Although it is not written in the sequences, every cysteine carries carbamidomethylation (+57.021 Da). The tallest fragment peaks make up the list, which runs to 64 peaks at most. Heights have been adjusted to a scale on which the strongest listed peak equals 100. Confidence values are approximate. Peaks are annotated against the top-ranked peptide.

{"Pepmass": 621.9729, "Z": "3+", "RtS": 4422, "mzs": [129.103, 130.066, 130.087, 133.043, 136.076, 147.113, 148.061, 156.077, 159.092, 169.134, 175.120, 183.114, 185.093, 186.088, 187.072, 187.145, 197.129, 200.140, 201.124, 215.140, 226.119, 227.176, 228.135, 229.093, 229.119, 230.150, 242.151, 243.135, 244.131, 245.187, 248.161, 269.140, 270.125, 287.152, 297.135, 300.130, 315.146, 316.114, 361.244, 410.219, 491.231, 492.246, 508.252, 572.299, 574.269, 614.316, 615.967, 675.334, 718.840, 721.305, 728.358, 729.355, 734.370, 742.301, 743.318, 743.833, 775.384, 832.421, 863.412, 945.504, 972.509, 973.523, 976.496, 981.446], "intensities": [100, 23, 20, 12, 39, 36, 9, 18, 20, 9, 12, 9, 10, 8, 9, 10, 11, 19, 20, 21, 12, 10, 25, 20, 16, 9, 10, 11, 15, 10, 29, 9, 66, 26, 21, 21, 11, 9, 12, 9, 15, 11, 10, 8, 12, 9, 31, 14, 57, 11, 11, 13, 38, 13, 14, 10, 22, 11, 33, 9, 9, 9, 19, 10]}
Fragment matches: 147.113 (y1), 248.161 (y2), 361.244 (y3), 734.370 (y7), 863.412 (y8), 976.496 (y9), 718.840 (y13^2), 775.384 (y14^2), 315.146 (b2), 129.103 (y1-H2O), 130.087 (y1-NH3), 230.150 (y2-H2O), 572.299 (y5-H2O), 297.135 (b2-H2O), 410.219 (b3-H2O), 742.301 (b6-H2O), 492.246 (b8-H2O^2), 287.152 (a2), 615.967 (p-H2O^3), 133.043 (imm(C(cam))), 159.092 (imm(W))
Best candidate: QWIGCDKLEGSNDITK, probability 0.99
Modifications: only the fixed ones | Molecular formula: C79H126N22O28S | Monoisotopic mass: 1862.8833 Da | Intensity explained: 46% | Bond coverage: 8 of 15 | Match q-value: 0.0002 | Residues whose order the peaks leave open: Q1-W2, G4-K7, G10-D13

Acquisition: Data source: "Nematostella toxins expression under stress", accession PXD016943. The sample comes from Nematostella vectensis. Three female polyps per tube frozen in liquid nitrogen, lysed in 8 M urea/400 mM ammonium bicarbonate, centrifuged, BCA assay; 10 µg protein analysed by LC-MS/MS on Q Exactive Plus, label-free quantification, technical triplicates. The sample: material: whole polyps (3 females pooled); strain: North Carolina population; treatment: control (20 °C, normal conditions). Digestion protease: trypsin. How were the ions fragmented? By HCD.